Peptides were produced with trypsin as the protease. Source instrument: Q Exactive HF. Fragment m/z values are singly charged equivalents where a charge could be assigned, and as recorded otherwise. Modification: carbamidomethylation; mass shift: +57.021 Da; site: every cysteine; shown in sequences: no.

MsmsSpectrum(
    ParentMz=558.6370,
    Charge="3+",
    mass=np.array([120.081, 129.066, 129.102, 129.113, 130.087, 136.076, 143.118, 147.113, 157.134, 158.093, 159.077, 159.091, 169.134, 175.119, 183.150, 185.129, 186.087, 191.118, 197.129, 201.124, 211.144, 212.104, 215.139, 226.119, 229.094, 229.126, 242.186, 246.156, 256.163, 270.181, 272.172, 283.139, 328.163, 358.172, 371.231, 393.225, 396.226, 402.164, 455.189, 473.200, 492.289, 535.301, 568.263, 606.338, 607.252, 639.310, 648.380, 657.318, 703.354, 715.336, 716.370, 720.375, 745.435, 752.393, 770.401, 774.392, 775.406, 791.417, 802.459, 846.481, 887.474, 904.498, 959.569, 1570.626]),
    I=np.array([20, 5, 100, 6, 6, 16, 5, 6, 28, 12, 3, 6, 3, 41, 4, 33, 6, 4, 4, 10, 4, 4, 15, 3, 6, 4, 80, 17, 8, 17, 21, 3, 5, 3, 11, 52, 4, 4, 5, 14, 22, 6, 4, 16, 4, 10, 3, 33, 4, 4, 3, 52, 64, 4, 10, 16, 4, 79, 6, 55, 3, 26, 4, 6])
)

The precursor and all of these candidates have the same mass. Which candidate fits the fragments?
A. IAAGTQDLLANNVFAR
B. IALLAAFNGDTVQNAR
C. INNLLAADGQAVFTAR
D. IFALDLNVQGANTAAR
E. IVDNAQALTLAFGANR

A
Match counts for b and y ions: 12 for A, 3 for B, 2 for C, 3 for D and 1 for E.

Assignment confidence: very high
Peak identities: 120.081 (immonium F), 129.066 (AG internal), 129.113 (immonium R), 157.134 (a2), 158.093 (y1-NH3), 159.077 (GT internal), 175.119 (y1), 185.129 (b2), 186.087 (AN internal), 229.094 (NN internal), 229.126 (y2-NH3), 246.156 (y2), 256.163 (b3), 328.163 (NNV internal), 358.172 (AGTQ internal), 393.225 (y3), 396.226 (b5-H2O), 402.164 (GTQD internal), 492.289 (y4), 606.338 (y5), 639.310 (b7-H2O), 657.318 (b7), 703.354 (y6-NH3), 720.375 (y6), 752.393 (b8-H2O), 770.401 (b8), 774.392 (y7-NH3), 791.417 (y7), 887.474 (y8-NH3), 904.498 (y8)